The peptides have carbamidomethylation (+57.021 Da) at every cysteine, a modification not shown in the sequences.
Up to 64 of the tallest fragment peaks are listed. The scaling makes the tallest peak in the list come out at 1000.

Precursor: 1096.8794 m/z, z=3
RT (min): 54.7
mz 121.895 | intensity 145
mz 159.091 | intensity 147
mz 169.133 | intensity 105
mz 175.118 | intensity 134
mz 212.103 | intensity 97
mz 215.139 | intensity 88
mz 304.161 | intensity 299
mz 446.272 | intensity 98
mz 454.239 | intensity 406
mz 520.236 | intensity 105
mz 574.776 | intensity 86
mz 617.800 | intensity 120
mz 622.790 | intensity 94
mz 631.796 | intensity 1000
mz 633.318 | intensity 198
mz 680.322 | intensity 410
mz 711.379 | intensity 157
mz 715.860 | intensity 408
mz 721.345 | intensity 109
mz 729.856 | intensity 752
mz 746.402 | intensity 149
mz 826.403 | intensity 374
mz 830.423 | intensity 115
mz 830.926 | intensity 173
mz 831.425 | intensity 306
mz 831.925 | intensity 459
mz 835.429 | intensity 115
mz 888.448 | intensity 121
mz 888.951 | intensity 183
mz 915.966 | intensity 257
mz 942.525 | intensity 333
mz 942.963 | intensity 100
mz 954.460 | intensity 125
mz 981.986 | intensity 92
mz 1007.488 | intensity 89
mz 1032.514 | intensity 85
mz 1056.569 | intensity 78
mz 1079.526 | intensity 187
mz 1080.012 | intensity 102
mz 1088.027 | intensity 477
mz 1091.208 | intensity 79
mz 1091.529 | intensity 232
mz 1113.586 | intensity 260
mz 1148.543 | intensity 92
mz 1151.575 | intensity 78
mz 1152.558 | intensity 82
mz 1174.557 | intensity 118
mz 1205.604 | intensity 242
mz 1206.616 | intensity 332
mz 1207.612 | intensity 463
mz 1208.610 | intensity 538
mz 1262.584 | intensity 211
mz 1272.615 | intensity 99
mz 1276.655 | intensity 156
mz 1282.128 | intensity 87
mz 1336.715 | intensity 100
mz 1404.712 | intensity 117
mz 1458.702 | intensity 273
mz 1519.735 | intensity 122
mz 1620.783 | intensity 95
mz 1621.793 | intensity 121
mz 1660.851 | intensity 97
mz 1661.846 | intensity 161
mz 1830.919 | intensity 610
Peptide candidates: {"(+42.01)-AEAQLRDQHGNPVPLTDQYGNPVILTDER": 0.99}
Formula: C141H222N42O49
Calculated monoisotopic mass: 3287.6171 Da
Bond coverage: 20 of 28
Observed mass: 3287.616 Da
Residues the ladder does not order: A1-R6, P14-L15, P22-V23, T26-D27
Identified fragments: {"631.796": "b11^2", "729.856": "b13^2", "1830.919": "y16", "680.322": "b12^2", "826.403": "b7", "942.525": "y8", "304.161": "y2", "1458.702": "b13", "1113.586": "y10", "915.966": "y16^2", "1091.529": "b9", "1262.584": "b11", "633.318": "y5", "1079.526": "b19-18^2", "711.379": "b6", "1276.655": "y11", "746.402": "y6", "175.118": "y1", "954.460": "b8", "1519.735": "y13", "1621.793": "y14+i", "1404.712": "y12", "721.345": "b13-17^2", "520.236": "y4", "1080.012": "b19-17^2", "942.963": "b17^2", "212.103": "int(NP)", "1620.783": "y14", "622.790": "b11-18^2", "1148.543": "b10", "215.139": "int(LT)", "574.776": "b10^2", "1091.208": "precursor-17^3", "1056.569": "y9"}

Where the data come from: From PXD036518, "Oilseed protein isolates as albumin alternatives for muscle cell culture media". Sample details: organism: Glycine max; material: soybean protein isolate; extract: alkaline extraction, acid precipitation, soluble at pH 7.2, ultrafiltration 3 kDa. The digesting enzyme was trypsin. Acquired on Orbitrap Exploris 480 with HCD.